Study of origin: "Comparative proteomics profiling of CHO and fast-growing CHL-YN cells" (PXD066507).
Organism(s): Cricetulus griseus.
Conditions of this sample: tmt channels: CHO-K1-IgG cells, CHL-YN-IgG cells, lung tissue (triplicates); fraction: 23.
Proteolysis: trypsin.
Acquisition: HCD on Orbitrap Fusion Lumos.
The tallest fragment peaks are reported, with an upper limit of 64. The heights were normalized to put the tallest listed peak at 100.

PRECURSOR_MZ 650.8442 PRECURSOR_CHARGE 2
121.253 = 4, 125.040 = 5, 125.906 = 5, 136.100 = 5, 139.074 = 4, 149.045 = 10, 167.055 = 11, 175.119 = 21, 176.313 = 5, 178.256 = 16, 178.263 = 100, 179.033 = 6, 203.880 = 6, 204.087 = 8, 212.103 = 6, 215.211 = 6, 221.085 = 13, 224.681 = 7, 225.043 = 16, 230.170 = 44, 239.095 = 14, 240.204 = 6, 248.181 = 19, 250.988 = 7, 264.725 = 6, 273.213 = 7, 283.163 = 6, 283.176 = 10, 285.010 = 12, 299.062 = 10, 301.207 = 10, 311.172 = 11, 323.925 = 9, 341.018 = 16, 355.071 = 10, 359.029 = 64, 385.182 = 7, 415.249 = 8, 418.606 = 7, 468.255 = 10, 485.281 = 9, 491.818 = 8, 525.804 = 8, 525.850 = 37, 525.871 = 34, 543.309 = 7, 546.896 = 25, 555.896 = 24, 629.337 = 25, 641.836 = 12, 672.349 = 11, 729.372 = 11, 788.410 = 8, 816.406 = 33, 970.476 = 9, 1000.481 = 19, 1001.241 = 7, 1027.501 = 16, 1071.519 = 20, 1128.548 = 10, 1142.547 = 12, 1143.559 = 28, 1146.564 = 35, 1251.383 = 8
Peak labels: y1 +R 175.119, y5 485.281, y7 +GS 629.337, y11 1000.481, b1 +(tmt)-A 301.207, b3 +GG 415.249, b4 +Q 543.309, b5 +E 672.349, b6 +G 729.372, b7 +S 816.406, b9 +PG 970.476, b10 +G 1027.501, y5-NH3 468.255, a1 273.213, a7 788.410, prec-H2O++ 641.836, internal PGG 212.103, internal PGGV 311.172, cleaved tag 230.170
First choice: (tmt)-AGGQEGSPGGVR (prob. 99%)
PTMs: a TMT 6/10/11-plex tag on the N-terminus
Chemical formula: C50[13C]4H90N17[15N]O19
Precursor error: +0.3 ppm
Explained intensity: 29%
Cleavages seen: 9 of 11
Protein match: RNA polymerase-associated protein RTF1 homolog (Rtf1, A0A8C2M4A2)
Location: 24-35
Cleavage: one end was not made by the enzyme
Residues whose order the peaks leave open: P8-G9